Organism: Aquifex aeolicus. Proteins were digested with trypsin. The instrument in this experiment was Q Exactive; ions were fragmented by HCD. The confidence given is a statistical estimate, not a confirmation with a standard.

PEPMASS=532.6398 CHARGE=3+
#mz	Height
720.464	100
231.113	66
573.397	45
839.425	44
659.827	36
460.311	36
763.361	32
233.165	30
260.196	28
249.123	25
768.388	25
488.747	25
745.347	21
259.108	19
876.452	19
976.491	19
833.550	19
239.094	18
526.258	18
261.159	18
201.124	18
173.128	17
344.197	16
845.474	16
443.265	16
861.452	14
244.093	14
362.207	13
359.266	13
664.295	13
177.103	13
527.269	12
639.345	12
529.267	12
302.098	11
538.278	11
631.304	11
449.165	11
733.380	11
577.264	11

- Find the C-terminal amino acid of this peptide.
  The residue is lysine (K).

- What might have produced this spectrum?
  1. VKN(+0.98)GEFSIFLTVIK 0.90

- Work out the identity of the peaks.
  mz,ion
260.196,y_2
359.266,y_3
460.311,y_4
573.397,y_5
720.464,y_6
833.550,y_7
529.267,b_5
763.361,b_7
876.452,b_8
745.347,b_7-H2O
302.098,internal N(+0.98)GE
344.197,internal FLT-H2O
362.207,internal FLT
449.165,internal N(+0.98)GEF

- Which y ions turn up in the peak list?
  y2, y3, y4, y5, y6 and y7.

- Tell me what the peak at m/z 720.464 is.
  What appears at m/z 720.464 is y_6, namely the last 6 residues (FLTVIK), charge 1+.

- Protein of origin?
  Uncharacterized protein aq_805 (aq_805, O66989), residues 142 to 155.

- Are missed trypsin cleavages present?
  The chain stayed uncut after K2, which makes 1.